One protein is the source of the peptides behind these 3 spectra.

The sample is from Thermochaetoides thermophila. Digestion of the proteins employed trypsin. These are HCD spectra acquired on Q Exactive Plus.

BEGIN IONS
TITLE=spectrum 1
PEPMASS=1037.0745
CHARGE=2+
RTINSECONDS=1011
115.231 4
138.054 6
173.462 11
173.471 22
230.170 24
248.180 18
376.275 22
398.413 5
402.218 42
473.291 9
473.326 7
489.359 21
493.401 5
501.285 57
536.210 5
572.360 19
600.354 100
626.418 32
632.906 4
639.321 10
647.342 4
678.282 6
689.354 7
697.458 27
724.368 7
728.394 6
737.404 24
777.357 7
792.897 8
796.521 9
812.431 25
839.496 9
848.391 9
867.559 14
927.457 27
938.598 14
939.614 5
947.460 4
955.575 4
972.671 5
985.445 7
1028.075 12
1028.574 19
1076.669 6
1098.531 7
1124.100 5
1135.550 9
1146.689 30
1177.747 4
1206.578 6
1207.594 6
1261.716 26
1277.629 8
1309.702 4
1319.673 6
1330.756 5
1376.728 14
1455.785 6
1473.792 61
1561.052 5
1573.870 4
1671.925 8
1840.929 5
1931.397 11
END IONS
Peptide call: [TMT6plex]-GDVVPN[Deamidated]DAHAAVAHLK[TMT6plex], secure, 99%
Peak labels:
tag ion	230.170
y_1	376.275
b_2	402.218
a_3	473.291
y_2	489.359
b_3	501.285
internal-PN[Deamidated]DAH	536.210
a_4	572.360
b_4	600.354
y_3	626.418
b_11++	639.321
y_4	697.458
b_13++	724.368
y_12-H2O++	728.394
y_12++	737.404
b_14++	792.897
y_5	796.521
b_6	812.431
y_6	867.559
b_7	927.457
y_7	938.598
precursor-H2O++	1028.075
precursor-NH3++	1028.574
b_9	1135.550
y_9	1146.689
b_10	1206.578
y_10	1261.716
b_11	1277.629
y_12-H2O	1455.785
y_12	1473.792
y_14	1671.925

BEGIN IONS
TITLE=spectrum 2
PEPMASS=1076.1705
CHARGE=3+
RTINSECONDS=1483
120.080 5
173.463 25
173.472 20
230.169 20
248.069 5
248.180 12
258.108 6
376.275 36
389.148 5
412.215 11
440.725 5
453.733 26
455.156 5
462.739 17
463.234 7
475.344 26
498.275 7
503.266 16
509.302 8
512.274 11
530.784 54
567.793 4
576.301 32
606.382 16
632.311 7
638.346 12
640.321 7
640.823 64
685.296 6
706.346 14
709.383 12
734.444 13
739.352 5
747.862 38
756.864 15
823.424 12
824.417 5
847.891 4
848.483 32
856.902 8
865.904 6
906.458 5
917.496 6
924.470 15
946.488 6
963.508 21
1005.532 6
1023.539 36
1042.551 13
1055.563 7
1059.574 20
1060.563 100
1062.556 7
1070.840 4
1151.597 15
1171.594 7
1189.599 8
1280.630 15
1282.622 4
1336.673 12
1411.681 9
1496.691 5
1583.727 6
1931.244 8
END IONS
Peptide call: [TMT6plex]-AAHEANTVQEMTMSC[Carbamidomethyl]FEPN[Deamidated]NQMVK[TMT6plex], probable, 95%
Peak labels:
imm. F	120.080
tag ion	230.169
internal-SC[Carbamidomethyl]	248.069
internal-QE	258.108
y_1	376.275
internal-QEM	389.148
b_6++	412.215
b_7-H2O++	453.733
b_7++	462.739
y_2	475.344
b_8-H2O++	503.266
b_3	509.302
b_8++	512.274
y_7++	530.784
b_9-NH3++	567.793
b_9++	576.301
y_3	606.382
b_10-NH3++	632.311
b_4	638.346
b_10++	640.823
internal-PN[Deamidated]NQMV	685.296
b_11++	706.346
b_5	709.383
y_4	734.444
b_12-H2O++	747.862
b_12++	756.864
b_6	823.424
y_5	848.483
b_14-H2O++	856.902
b_14++	865.904
b_7-H2O	906.458
b_7	924.470
y_6-NH3	946.488
y_6	963.508
b_8-H2O	1005.532
b_8	1023.539
y_7	1060.563
b_9	1151.597
y_8-H2O	1171.594
y_8	1189.599
b_10	1280.630
y_9	1336.673
b_11	1411.681
y_10	1496.691
y_11	1583.727

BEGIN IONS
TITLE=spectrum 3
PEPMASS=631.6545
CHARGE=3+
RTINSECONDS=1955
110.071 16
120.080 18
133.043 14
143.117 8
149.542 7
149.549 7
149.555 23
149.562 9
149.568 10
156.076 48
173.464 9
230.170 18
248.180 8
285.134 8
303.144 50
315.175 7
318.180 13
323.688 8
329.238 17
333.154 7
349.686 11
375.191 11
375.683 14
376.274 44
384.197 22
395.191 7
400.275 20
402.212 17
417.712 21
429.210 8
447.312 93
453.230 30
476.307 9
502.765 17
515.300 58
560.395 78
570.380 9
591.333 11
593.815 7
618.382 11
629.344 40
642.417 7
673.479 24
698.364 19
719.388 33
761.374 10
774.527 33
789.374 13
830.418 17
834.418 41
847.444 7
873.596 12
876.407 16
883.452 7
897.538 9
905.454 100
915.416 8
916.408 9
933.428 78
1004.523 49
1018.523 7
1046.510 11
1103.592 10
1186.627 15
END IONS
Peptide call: [TMT6plex]-VADNC[Carbamidomethyl]SGLQGFLVFH, secure, 99%
Peak labels:
imm. H	110.071
imm. F	120.080
imm. C(cam)	133.043
y_1	156.076
tag ion	230.170
y_2-H2O	285.134
y_2	303.144
internal-GFL	318.180
b_1	329.238
internal-QGF	333.154
b_2	400.275
y_3	402.212
b_3	515.300
b_4	629.344
y_6	719.388
a_5	761.374
b_5	789.374
y_7-NH3	830.418
y_7	847.444
b_6	876.407
b_7-H2O	915.416
b_7-NH3	916.408
b_7	933.428
a_8	1018.523
b_8	1046.510

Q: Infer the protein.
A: Tubulin alpha chain (CTHT_0015250, G0S1Y1, Chaetomium thermophilum).

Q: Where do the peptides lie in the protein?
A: VADNCSGLQGFLVFH (125-139), AAHEANTVQEMTMSCFEPNNQMVK (281-304), GDVVPNDAHAAVAHLK (321-336).

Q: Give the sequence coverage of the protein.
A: Sequence coverage: 55/449 residues, 12%.